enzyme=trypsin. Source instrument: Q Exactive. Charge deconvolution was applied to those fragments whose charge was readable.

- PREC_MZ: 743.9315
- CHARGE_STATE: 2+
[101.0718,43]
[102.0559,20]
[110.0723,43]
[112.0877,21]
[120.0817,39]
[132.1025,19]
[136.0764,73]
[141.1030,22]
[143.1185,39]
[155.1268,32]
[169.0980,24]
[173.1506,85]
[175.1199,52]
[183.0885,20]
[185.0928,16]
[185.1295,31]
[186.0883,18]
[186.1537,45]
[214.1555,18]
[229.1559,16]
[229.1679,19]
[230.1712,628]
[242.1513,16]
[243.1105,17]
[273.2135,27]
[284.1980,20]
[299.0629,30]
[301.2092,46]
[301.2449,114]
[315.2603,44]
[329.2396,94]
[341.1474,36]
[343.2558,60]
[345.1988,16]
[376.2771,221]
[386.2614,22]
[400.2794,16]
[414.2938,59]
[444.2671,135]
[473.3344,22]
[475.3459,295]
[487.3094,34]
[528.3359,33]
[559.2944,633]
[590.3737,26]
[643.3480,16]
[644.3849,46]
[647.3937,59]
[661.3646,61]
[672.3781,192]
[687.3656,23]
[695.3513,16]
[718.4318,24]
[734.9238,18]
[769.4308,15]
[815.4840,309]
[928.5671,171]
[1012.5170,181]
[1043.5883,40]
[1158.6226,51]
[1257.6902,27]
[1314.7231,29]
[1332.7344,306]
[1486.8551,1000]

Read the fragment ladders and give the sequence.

Precursor m/z = 743.9315, charge = 2+, neutral mass = 1485.848 Da.

y fragments, read from the C-terminus, starting with one water and one proton (19.018):
y1 376.2771: +357.2593 = K(+229.16)
y2 475.3459: +99.0688 = V
y3 590.3737: +115.0278 = D
y4 647.3937: +57.0200 = G
y5 718.4318: +71.0381 = A
y6 815.4840: +97.0522 = P
y7 928.5671: +113.0831 = L/I
y8 1043.5883: +115.0212 = D
y9 1158.6226: +115.0343 = D
Gap from the last y ion to MH+: 328.23 = V with the terminal +229.16

b ions in order from the N-terminus, measured from a proton (1.007):
b1 329.2396: +328.2323 = V with the terminal +229.16
b2 444.2671: +115.0275 = D
b3 559.2944: +115.0273 = D
b4 672.3781: +113.0837 = L/I
b5 769.4308: +97.0527 = P
b 1012.5170: +243.0862 = a mass that would fit D + Q, or E + N, or G + W
From the last b ion to the whole peptide (MH+ - H2O): 456.33 = a mass that would fit K(+229.16) + V

The matching sequence is [+229.1629]-VDDLPAGDVK[+229.1629], which has a calculated mass of 1485.844 Da. The ladders do not distinguish L from I.

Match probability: 0.99
Annotated peaks:
1486.86 → precursor
559.29 → b3
230.17 → whole tag
815.48 → y6
475.35 → y2
376.28 → y1
672.38 → b4
1012.52 → b8
928.57 → y7
444.27 → b2
301.24 → a1
329.24 → b1
647.39 → y4
1158.62 → y9
644.38 → a4
1043.59 → y8
341.15 → int PAGD
590.37 → y3
718.43 → y5
169.10 → int PA
141.10 → int PA-CO
734.92 → precursor-H2O^2
769.43 → b5